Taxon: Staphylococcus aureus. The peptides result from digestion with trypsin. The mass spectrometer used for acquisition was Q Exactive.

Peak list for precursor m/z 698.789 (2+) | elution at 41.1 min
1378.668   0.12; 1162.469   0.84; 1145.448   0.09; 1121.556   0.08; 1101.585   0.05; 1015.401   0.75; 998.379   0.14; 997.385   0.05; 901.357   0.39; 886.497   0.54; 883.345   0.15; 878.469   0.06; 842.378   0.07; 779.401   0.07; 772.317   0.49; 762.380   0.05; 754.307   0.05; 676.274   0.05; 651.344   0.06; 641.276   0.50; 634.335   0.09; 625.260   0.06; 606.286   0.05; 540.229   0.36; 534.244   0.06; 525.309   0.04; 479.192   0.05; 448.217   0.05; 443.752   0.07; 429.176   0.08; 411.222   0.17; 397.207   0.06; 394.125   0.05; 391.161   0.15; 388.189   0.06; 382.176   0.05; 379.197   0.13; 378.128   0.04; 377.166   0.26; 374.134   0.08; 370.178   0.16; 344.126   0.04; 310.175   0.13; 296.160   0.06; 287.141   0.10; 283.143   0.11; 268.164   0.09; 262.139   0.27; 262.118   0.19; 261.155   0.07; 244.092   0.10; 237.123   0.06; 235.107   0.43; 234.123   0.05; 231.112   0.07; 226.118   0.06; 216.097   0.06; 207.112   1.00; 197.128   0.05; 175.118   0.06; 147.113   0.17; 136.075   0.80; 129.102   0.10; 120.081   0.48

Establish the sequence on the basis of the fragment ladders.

Given a precursor m/z of 698.789 and a charge of 2+, the neutral mass equals 1395.563 Da.

y ions: C-terminus first, starting mass water plus a proton (19.018):
y1 147.113: +128.095 = K
y2 262.139: +115.026 = D
y3 377.166: +115.027 = D
y4 540.229: +163.063 = Y
y5 641.276: +101.047 = T
y6 772.317: +131.041 = M
y7 901.357: +129.040 = E
y8 1015.401: +114.044 = N
y9 1162.469: +147.068 = F
From the last y ion to the intact peptide (MH+): 234.10 = a gap that may be A + Y, or F + S, or H + P (this step gives no order)

Reading the b ions from the N-terminus, with a proton (1.007) as the start:
b2 235.107: +234.100 = a gap that may be A + Y, or F + S, or H + P (this step gives no order)
b3 382.176: +147.069 = F
b5 625.260: +243.084 = a gap that may be D + Q, or E + N, or G + W (this step gives no order)

Partial sequence: [234.100 Da]FNEMTYDDK.

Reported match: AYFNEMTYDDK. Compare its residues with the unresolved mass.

The gap of 234.100 is AY, calculated 234.100.
Total: 1395.565 Da calculated, 1395.563 Da from the precursor.

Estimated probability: 0.99
Peak assignments: 120.081: imm. F | 129.102: y1-H2O | 136.075: imm. Y | 147.113: y1 | 207.112: a2 | 216.097: internal NE-CO | 234.123: internal FN-CO | 235.107: b2 | 244.092: internal NE | 262.118: internal FN | 262.139: y2 | 377.166: y3 | 382.176: b3 | 394.125: internal YDD | 479.192: b4-NH3 | 540.229: y4 | 625.260: b5 | 641.276: y5 | 754.307: y6-H2O | 772.317: y6 | 883.345: y7-H2O | 901.357: y7 | 997.385: y8-H2O | 998.379: y8-NH3 | 1015.401: y8 | 1145.448: y9-NH3 | 1162.469: y9
Another precursor seems to contribute: QFDQVQNYINK, 2+, precursor 698.85. Ions: 261.155: y2 | 391.161: b3 | 651.344: y5 | 779.401: y6 | 878.469: y7 | 1121.556: y9